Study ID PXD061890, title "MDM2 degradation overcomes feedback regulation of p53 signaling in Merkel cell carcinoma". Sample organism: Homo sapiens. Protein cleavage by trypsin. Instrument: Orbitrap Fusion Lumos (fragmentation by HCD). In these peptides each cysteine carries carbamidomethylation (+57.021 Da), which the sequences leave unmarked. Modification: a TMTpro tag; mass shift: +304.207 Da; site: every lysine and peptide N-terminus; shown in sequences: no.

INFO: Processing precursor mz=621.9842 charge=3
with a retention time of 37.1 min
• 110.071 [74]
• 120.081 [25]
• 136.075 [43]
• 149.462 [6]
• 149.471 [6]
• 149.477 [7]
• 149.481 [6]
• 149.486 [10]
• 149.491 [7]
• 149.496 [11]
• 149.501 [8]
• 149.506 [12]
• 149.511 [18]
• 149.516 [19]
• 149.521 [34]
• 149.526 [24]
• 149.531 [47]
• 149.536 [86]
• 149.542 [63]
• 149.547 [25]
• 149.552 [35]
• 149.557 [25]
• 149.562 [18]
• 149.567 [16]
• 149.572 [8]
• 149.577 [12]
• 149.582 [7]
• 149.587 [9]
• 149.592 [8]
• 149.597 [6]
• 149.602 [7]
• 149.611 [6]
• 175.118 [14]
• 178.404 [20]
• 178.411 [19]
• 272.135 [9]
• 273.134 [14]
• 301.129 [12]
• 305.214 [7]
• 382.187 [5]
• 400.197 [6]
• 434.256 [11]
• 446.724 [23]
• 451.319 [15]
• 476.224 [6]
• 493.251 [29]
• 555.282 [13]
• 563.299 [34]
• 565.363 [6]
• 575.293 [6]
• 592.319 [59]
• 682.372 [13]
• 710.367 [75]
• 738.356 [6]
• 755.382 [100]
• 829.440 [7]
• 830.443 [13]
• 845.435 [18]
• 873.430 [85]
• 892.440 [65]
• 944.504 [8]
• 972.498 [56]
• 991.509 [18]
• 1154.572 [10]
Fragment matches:
y1 +R: 175.118
y4 +GFN: 493.251
y5 +V: 592.319
y6 +Y: 755.382
y7 +H: 892.440
y7²⁺: 446.724
y8 +V: 991.509
y9 +Y: 1154.572
b1 +E: 434.256
b2 +E: 563.299
b3 +F: 710.367
b4 +Y: 873.430
b5 +V: 972.498
b6²⁺ +H: 555.282
y2-NH3: 272.135
y4-NH3: 476.224
y5-NH3: 575.293
y6-NH3: 738.356
a3: 682.372
a4: 845.435
a5: 944.504
internal-HY-CO: 273.134
internal-HY: 301.129
internal-YVH: 400.197
imm H: 110.071
imm F: 120.081
imm Y: 136.075
tag ion: 305.214
Peptide candidates:
  EEFYVHYVGFNR (99%)
Modifications: only the fixed ones
Chemical formula: C82[13C]7H123N19[15N]2O23
Backbone bonds with an ion: 9 of 11
Organism: Homo sapiens
Measured neutral mass: 1862.931 Da